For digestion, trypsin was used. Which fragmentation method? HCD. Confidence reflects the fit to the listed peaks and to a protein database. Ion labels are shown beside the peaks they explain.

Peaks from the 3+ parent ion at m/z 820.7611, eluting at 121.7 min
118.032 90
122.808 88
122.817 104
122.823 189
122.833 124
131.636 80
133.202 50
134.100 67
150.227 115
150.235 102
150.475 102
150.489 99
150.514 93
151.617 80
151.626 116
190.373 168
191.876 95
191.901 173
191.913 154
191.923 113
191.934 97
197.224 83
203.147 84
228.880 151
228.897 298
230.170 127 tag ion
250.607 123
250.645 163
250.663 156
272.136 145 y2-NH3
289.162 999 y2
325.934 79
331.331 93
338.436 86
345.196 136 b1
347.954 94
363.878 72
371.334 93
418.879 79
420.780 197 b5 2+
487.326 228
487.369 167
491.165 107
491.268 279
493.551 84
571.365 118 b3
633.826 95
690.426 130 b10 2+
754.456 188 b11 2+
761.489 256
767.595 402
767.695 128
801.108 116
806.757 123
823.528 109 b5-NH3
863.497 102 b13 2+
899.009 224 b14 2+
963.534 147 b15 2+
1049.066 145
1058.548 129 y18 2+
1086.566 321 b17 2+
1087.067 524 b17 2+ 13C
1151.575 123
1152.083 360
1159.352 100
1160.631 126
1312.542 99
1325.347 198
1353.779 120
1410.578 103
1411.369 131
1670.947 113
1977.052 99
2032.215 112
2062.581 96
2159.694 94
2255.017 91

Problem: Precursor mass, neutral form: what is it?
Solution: 2459.261 Da, obtained as 3 × (m/z − 1.00728).

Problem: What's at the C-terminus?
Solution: R = arginine.

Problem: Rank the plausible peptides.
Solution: [TMT6plex]-DIILRPIVTEQSMAEMDNR (prob. 99%)

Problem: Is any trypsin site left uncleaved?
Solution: None.

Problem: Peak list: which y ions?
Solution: y2 and y18.

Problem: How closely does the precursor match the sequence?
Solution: We calculate m/z 820.7644, so the error is -4.1 ppm.

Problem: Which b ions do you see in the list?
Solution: b1, b3, b5, b10, b11, b13, b14, b15 and b17.